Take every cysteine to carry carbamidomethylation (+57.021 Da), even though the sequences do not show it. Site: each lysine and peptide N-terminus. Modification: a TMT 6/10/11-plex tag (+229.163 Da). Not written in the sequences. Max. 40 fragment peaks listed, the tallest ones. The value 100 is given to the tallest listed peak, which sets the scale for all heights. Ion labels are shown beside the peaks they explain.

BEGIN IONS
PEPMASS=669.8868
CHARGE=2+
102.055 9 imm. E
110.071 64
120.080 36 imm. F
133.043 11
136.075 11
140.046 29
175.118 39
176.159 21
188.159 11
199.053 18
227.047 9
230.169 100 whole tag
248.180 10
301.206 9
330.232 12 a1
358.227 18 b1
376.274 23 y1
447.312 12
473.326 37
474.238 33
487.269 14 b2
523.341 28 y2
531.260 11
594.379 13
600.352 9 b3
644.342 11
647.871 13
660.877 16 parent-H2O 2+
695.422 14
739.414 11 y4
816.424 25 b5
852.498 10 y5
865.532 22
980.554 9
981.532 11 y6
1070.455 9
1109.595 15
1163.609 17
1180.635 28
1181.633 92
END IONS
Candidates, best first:
#1 QELTDFK [0.99]
Theoretical neutral mass: 1337.7597 Da | Explained intensity: 36% | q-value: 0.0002 | Protein: Sorting nexin (NEMVEDRAFT_v1g161158, A7RP73) | Residues: 346-352 | Taxon: Nematostella vectensis | Observed mass: 1337.759 Da | Order not shown by the fragments: T4-D5

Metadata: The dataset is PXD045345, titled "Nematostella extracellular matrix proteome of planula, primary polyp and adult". organism=Nematostella vectensis. Sample details: material: decellularized mesoglea (extracellular matrix). The enzyme used for digestion was trypsin. Tandem mass spectra were obtained on Q Exactive.